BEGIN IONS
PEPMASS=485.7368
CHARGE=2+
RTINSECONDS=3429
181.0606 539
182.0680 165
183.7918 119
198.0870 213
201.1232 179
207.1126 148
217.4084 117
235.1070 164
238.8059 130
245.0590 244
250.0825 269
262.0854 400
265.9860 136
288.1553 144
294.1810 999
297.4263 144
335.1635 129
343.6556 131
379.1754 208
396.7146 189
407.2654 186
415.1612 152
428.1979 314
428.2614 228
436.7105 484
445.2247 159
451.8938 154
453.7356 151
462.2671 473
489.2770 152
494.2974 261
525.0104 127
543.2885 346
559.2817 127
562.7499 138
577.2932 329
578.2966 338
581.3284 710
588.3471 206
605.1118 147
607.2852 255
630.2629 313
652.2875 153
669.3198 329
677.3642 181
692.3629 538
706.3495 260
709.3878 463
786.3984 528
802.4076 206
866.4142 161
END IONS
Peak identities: b2-CH4SO (198.0870); b2-NH3 (245.0590); b2 (262.0854); internal SSI (288.1553); y2 (294.1810); y3 (407.2654); p-CH4SO++ (453.7356); y4 (494.2974); y5 (581.3284); y6-NH3 (692.3629); y6 (709.3878)
Assignment: NM[Oxidation]QSSIFK
Confidence in the match: very high
PTMs: oxidation on M2
Calculated mass: 969.4590 Da
Bonds covered: 5 of 7
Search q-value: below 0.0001
From protein: Glutamate synthase [NADPH] large chain (gltB, Q8KFC6)
Protein's organism: Chlorobaculum tepidum
Order not shown by the fragments: N1-M2, F7-K8

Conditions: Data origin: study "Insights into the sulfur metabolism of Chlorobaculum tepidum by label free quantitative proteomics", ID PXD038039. Source species: Chlorobaculum tepidum TLS. Sample details: material: whole cell lysate; time: 20 hours post incubation. Proteins were proteolysed with trypsin. MS2 fragmentation method: HCD.